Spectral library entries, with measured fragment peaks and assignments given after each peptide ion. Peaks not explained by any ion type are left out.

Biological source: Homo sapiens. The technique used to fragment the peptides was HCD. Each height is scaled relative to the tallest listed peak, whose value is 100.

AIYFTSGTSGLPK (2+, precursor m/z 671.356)
120.081 28 imm. F
129.102 21 y1-H2O
130.086 6 y1-NH3
136.076 100 imm. Y
147.113 16 y1
157.134 62 a2
185.128 38 b2
226.155 8 y2-H2O
244.165 46 y2
249.123 4 internal FT
283.144 34 internal YF-CO
311.139 9 internal YF
348.191 16 b3
414.269 7 y4
501.304 4 y5
659.371 12 y7
746.402 25 y8
829.442 3 y9-H2O
847.453 42 y9
994.523 20 y10
1157.582 14 y11
Confidence: high

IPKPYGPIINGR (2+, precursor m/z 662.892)
136.076 5 imm. Y
158.093 1 y1-NH3
175.120 5 y1
183.150 10 a2
199.182 4 internal II-CO
211.145 7 b2
226.156 47 internal PK
227.178 2 internal II
233.129 9 internal PY-CO
261.125 3 internal PY
318.148 4 internal PYG
321.229 4 b3-H2O
339.241 7 b3
346.184 4 y3
459.271 4 y4
493.776 7 y9 2+
528.283 1 internal PYGPI
557.825 6 y10 2+
641.369 2 internal PYGPII
669.406 11 y6
709.404 1 y7-NH3
726.431 23 y7
889.494 13 y8
969.520 6 y9-NH3
986.546 100 y9
1114.640 11 y10
Confidence: high

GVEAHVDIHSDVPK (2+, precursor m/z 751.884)
110.072 82 imm. H
129.103 91 a2
130.087 23 y1-NH3
147.113 30 y1
157.098 27 b2
226.155 44 y2-H2O
244.167 100 y2
338.146 9 internal EAH
340.126 9 internal HSD
343.236 24 y3
423.201 9 internal AHVD
439.194 11 internal HSDV
466.245 13 a5
494.236 28 b5
580.773 11 b11 2+
593.307 21 b6
682.356 20 y6
708.341 35 b7
795.438 9 y7
821.416 30 b8
910.470 12 y8
1009.536 20 y9
1142.524 8 b11-H2O
1160.528 36 b11
1259.609 31 b12
Confidence: high

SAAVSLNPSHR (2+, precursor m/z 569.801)
110.071 19 imm. H
131.081 25 a2
143.118 22 internal AV-CO
159.076 55 b2
169.097 14 internal VS-H2O
171.112 14 internal AV
173.128 10 internal SL-CO
175.119 32 y1
185.092 13 internal PS
187.107 8 internal VS
201.122 13 internal SL
230.113 87 b3
240.134 35 internal AVS-H2O
258.144 22 internal AVS
301.187 13 a4
329.181 9 b4
405.713 10 y7 2+
455.245 9 y8 2+
481.761 6 y9-H2O 2+
490.766 10 y9 2+
496.263 51 y4
610.304 40 y5
723.388 29 y6
793.390 6 y7-NH3
810.420 100 y7
909.489 28 y8
980.526 11 y9
Confidence: high

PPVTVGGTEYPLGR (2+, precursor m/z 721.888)
129.103 12 internal VG-CO
136.076 4 imm. Y
157.098 4 internal VG
167.118 6 a2
169.134 29 internal PV-CO
173.129 8 internal VT-CO
175.120 9 y1
183.150 4 internal PL-CO
195.114 11 b2
197.129 22 internal PV
201.124 7 internal VT
211.145 4 internal PL
266.188 4 a3
280.167 15 internal PVT-H2O
294.183 24 b3
298.178 18 internal PVT
377.221 18 b4-H2O
395.231 21 b4
425.252 9 y4-NH3
442.280 24 y4
466.306 9 a5
476.288 4 b5-H2O
494.299 7 b5
605.344 41 y5
664.362 5 y13-H2O 2+
673.363 6 y13 2+
712.884 9 precursor-H2O 2+
734.389 7 y6
835.434 7 y7
838.430 4 b9
892.455 23 y8
931.470 5 y9-H2O
949.478 100 y9
1048.546 38 y10
1149.596 61 y11
1248.663 21 y12
1345.717 15 y13
Confidence: high

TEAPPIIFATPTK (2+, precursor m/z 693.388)
102.055 11 imm. E
120.081 17 imm. F
129.102 30 y1-H2O
130.087 19 y1-NH3
141.102 31 internal AP-CO
147.113 27 y1
169.097 21 internal AP
171.113 9 internal TP-CO
183.149 51 internal PI-CO
195.113 11 internal PP
199.109 11 internal TP
203.103 74 a2
211.144 43 internal PI
213.088 10 b2-H2O
231.097 100 b2
248.160 9 y2
284.124 7 b3-H2O
302.133 18 b3
308.197 26 internal PPI
324.227 17 internal PII
327.201 7 y3-H2O
345.213 47 y3
421.281 23 internal PPII
446.261 16 y4
494.298 18 y9 2+
517.298 9 y5
533.819 12 y10-H2O 2+
542.823 74 y10 2+
568.347 12 internal PPIIF
639.386 14 internal PPIIFA
664.365 29 y6
777.449 34 y7
987.589 47 y9
1084.638 25 y10
1155.667 8 y11
Confidence: high